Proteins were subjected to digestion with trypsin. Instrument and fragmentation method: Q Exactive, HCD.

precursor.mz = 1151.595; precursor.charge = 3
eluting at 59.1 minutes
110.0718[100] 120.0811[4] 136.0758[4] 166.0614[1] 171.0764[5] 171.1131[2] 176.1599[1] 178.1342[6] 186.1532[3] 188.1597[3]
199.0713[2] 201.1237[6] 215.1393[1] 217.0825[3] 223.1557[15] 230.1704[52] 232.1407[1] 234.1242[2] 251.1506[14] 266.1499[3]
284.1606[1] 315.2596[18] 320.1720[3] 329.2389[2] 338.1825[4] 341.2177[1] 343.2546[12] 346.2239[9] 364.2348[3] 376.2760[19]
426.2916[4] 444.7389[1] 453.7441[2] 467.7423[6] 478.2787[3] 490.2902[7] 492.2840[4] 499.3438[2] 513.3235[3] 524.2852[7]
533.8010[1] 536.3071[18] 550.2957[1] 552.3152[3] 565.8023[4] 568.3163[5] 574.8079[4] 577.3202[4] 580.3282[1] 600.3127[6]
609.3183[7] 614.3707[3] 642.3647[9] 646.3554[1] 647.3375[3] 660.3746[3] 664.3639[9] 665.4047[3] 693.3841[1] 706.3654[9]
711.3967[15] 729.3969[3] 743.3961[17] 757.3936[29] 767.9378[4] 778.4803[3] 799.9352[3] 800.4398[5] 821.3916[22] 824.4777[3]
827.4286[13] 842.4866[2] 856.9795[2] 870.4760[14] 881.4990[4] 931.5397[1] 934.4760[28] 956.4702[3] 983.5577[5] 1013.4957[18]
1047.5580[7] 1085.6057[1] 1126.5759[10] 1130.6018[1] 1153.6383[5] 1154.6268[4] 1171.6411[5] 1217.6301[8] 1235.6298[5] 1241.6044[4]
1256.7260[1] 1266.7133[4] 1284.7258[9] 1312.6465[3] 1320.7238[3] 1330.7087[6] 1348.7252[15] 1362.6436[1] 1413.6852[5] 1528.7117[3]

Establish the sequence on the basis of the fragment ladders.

At charge 3+, a precursor m/z of 1151.595 gives a neutral mass of 3451.763 Da.

y-ion series, C-terminus onward, starting at 19.018 (water plus a proton):
y1 376.2760: +357.2582 = K(+229.16)
y2 536.3071: +160.0311 = C(+57.02)
y3 664.3639: +128.0568 = Q
y4 827.4286: +163.0647 = Y
y5 956.4702: +129.0416 = E
y6 1013.4957: +57.0255 = G
y7 1126.5759: +113.0802 = L/I
y8 1241.6044: +115.0285 = D
y9 1312.6465: +71.0421 = A
y10 1413.6852: +101.0387 = T
y11 1528.7117: +115.0265 = D
From the final y ion to the whole peptide (MH+): 1924.06 = residues left unassigned

b series (read from the N-terminus; start 1.007, a proton):
b1 343.2546: +342.2473 = L/I with the terminal +229.16
b2 490.2902: +147.0356 = M(+15.99)
b3 577.3202: +87.0300 = S
b4 706.3654: +129.0452 = E
b5 821.3916: +115.0262 = tentatively D
b6 934.4760: +113.0844 = L/I
b7 1047.5580: +113.0820 = L/I
b9 1235.6298: +188.0718 = a mass that would fit G + M, or S + T
b10 1348.7252: +113.0954 = L/I

From b 1348.7252, y 1528.7117 and the neutral mass: 576.34 = residues left unassigned

That gives [TMT6plex]-LM[Oxidation]SE[115.0262 Da]LL[188.0718 Da]L[576.34 Da]DTADLGEYQC[Carbamidomethyl]K[TMT6plex]; these steps do not settle the rest. Each L may be isoleucine.

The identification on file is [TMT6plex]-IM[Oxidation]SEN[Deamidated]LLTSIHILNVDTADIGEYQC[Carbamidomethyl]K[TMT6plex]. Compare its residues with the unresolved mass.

N[Deamidated] accounts for the 115.0262 gap (calc. 115.027).
TS accounts for the 188.0718 gap (calc. 188.080).
HILNV accounts for the 576.34 gap (calc. 576.338).
The peptide's calculated mass is 3451.762 Da.

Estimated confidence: 0.99
Ions assigned: immonium H (110.0718), immonium Y (136.0758), internal IG (171.1131), internal SE-H2O (199.0713), internal SI (201.1237), internal LT (215.1393), internal SE (217.0825), internal IH-CO (223.1557), intact tag (230.1704), internal IH (251.1506), a1 (315.2596), internal SIH-H2O (320.1720), internal SIH (338.1825), internal ILN (341.2177), b1 (343.2546), internal IHI (364.2348), y1 (376.2760), b2-CH4SO (426.2916), internal HILN (478.2787), b2 (490.2902), b3-CH4SO (513.3235), y2 (536.3071), b3 (577.3202), b4-CH4SO (642.3647), y3-H2O (646.3554), y3-NH3 (647.3375), y3 (664.3639), b4 (706.3654), b11 2+ (743.3961), b5-CH4SO (757.3936), b12 2+ (799.9352), b12 2+ isotope (800.4398), b5 (821.3916), y4 (827.4286), b6-CH4SO (870.4760), b6 (934.4760), y5 (956.4702), b7-CH4SO (983.5577), y6 (1013.4957), b7 (1047.5580), y7 (1126.5759), b8-H2O (1130.6018), b9-CH4SO (1171.6411), b9-H2O (1217.6301), b9 (1235.6298), y8 (1241.6044), b10-CH4SO (1284.7258), y9 (1312.6465), a10 (1320.7238), b10-H2O (1330.7087), b10 (1348.7252), y10 (1413.6852), y11 (1528.7117)